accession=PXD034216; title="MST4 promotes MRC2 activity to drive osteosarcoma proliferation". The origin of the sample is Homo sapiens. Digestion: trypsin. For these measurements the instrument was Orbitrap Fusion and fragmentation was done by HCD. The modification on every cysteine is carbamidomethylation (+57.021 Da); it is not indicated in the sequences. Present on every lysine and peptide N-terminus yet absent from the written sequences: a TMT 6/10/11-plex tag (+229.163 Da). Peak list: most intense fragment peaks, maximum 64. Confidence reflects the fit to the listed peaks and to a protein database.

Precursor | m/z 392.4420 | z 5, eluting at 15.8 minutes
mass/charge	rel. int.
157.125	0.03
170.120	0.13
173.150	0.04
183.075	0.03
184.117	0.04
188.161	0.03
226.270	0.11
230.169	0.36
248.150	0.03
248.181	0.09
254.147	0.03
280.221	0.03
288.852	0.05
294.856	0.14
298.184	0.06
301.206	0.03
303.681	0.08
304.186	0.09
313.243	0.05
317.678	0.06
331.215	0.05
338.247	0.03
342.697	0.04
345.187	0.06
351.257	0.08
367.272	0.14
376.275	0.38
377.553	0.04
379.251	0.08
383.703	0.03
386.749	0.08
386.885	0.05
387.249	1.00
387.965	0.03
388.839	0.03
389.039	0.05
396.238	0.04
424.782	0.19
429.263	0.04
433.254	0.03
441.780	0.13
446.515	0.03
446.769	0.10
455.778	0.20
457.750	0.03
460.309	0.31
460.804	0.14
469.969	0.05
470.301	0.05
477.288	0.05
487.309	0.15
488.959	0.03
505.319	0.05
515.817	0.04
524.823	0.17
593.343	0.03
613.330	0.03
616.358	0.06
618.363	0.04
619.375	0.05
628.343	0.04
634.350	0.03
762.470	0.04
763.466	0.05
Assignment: KADHEADKK
Estimated confidence: 0.95
Modified residues: only the fixed ones | Monoisotopic mass: 1957.1768 Da | Intensity explained: 47% | Bonds covered: 5 of 8 | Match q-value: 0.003 | Protein: Rho-associated protein kinase 2 (ROCK2, O75116) | Species: Homo sapiens
Peak identities: 230.169 tag ion, 304.186 b(4)(3+), 367.272 y(2)(2+), 376.275 y(1), 387.249 b(3)(2+), 388.839 parent-18(5+), 389.039 parent-17(5+), 424.782 y(3)(2+), 446.769 b(4)-18(2+), 455.778 b(4)(2+), 515.817 y(5)-18(2+), 524.823 y(5)(2+), 613.330 b(7)(2+)